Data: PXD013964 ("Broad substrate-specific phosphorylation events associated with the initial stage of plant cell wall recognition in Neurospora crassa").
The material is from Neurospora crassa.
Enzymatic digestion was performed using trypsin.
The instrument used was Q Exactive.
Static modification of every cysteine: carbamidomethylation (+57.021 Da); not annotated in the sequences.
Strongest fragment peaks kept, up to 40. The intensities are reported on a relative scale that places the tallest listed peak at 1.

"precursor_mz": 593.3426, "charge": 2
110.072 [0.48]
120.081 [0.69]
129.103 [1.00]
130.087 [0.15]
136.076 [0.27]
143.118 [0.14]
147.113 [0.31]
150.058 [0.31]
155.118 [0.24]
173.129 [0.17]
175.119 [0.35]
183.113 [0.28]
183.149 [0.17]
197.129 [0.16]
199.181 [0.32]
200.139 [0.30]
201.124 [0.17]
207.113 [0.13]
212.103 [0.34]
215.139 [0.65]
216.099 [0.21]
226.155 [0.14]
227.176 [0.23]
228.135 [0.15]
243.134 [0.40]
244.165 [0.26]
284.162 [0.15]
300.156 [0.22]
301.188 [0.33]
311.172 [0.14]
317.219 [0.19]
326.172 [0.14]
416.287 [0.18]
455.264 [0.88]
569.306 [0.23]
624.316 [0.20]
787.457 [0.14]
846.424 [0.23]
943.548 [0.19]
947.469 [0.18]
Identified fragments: 129.103 = y(1)-H2O, 130.087 = y(1)-NH3, 147.113 = y(1), 215.139 = a(2), 243.134 = b(2), 300.156 = b(3), 317.219 = y(3), 416.287 = y(4), 787.457 = y(7), 943.548 = y(9)
Call: LEGVLEEVGLK
Certainty: 0.99
Also possible: none
Elemental formula: C53H92N12O18 | Calculated mass: 1184.6653 Da | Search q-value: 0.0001 | Protein: Sulfite reductase [NADPH] subunit beta (cys-4, Q7S8U6) | Species: Neurospora crassa | Observed mass: 1184.671 Da | Order not shown by the fragments: L1-E2, L5-E7, G9-L10